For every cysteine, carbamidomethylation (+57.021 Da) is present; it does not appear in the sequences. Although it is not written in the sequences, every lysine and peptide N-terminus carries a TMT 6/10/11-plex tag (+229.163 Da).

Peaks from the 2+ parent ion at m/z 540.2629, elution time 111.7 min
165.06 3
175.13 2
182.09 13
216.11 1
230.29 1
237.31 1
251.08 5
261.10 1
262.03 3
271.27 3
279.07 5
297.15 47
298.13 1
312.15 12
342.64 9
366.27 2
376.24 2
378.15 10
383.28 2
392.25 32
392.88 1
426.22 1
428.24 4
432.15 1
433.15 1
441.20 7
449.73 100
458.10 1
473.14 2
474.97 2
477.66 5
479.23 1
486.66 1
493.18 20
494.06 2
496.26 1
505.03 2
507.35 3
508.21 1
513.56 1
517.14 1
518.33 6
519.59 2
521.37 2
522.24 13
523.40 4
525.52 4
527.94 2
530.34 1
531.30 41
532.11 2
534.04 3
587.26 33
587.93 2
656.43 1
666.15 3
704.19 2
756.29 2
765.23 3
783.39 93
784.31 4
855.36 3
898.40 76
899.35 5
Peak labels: {"y1": 182.09, "y2": 297.15, "y4": 493.18, "b2": 473.14, "b3": 587.26, "b5": 783.39, "b6": 898.40, "y1-NH3": 165.06, "y2-H2O": 279.07, "y3-H2O": 378.15, "parent-H2O++": 531.30, "y4 isotope": 494.06, "b5 isotope": 784.31, "b6 isotope": 899.35}
Proposed sequence: NENPVDY 90%
PTMs: only the fixed ones; Elemental formula: C44[13C]4H71N10[15N]O17; Theoretical neutral mass: 1078.5134 Da; Error: -2.0 ppm; Bonds covered: 4 of 6; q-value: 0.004; From protein: Interleukin enhancer-binding factor 3 (Ilf3, Q9JIL3); Organism: Rattus norvegicus; Measured neutral mass: 1078.511 Da; Stretches of unproven order: N1-E2, P4-V5

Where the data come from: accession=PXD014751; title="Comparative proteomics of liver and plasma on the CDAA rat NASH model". Species: Rattus norvegicus. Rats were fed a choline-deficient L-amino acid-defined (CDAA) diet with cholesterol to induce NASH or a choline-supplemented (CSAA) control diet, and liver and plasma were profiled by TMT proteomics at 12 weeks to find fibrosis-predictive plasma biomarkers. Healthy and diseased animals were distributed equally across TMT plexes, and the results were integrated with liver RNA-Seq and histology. Sample conditions: strain: Han Wistar (RjHan:WI); time: 12 weeks on diet; diet: CDAA and CSAA animals mixed in one TMT plex. Protease: trypsin. Mass spectrometer Orbitrap Fusion Lumos, fragmentation CID. MS2 resolution: low (0.5 m/z tolerance).